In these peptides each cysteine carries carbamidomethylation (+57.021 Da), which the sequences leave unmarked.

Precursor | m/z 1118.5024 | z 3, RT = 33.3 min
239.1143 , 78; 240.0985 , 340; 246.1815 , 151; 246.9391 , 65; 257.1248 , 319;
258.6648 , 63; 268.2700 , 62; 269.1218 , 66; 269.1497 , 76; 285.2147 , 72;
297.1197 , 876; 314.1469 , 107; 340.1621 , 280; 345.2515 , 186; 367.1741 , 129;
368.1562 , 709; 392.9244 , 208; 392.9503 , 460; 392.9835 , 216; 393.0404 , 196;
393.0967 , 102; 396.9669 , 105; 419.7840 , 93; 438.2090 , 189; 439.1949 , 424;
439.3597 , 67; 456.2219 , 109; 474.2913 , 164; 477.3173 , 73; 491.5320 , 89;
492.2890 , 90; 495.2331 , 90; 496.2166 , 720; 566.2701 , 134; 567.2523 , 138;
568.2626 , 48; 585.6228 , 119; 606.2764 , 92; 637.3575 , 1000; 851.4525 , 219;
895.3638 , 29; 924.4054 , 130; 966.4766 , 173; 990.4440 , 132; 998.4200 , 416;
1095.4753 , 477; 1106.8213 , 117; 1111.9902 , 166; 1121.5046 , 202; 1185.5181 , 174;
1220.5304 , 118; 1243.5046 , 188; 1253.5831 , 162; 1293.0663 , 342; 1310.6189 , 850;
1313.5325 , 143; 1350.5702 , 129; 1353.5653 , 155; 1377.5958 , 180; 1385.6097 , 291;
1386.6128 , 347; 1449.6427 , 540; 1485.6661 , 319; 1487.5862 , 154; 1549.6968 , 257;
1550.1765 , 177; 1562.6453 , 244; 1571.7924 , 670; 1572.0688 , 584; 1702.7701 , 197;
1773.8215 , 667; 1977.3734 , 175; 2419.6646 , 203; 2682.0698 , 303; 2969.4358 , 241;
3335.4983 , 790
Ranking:
1) QQGAAGAGQTQDGGHTDAGPTHGTADDVDYEVVK, 90%
Modified residues: none | Formula: C137H209N43O56 | Precursor error: +0.8 ppm | Share of listed intensity explained: 56% | Bonds covered: 15 of 33 | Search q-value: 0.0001 | Order taken from the database: G6-A7, G8-Q9, T10-D17, G19-H22, T24-D26, V28-D29, V33-K34
Annotation:
mz,ion
246.1815,y2
345.2515,y3
474.2913,y4
637.3575,y5
851.4525,y7
966.4766,y8
1253.5831,y11
1310.6189,y12
1702.7701,y16
1773.8215,y17
1293.0663,y25++
1385.6097,y27++
1449.6427,y29++
257.1248,b2
314.1469,b3
456.2219,b5
568.2626,y10-NH3++
1111.9902,y22-H2O++
239.1143,b2-H2O
240.0985,b2-NH3
297.1197,b3-NH3
367.1741,b4-H2O
368.1562,b4-NH3
438.2090,b5-H2O
439.1949,b5-NH3
495.2331,b6-H2O
496.2166,b6-NH3
566.2701,b7-H2O
567.2523,b7-NH3
1095.4753,b12-H2O
1562.6453,b17-H2O
1185.5181,b26-H2O++
1243.5046,b27-NH3++
1350.5702,b29-NH3++

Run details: Protein digestion was performed with trypsin. These spectra were measured on Q Exactive.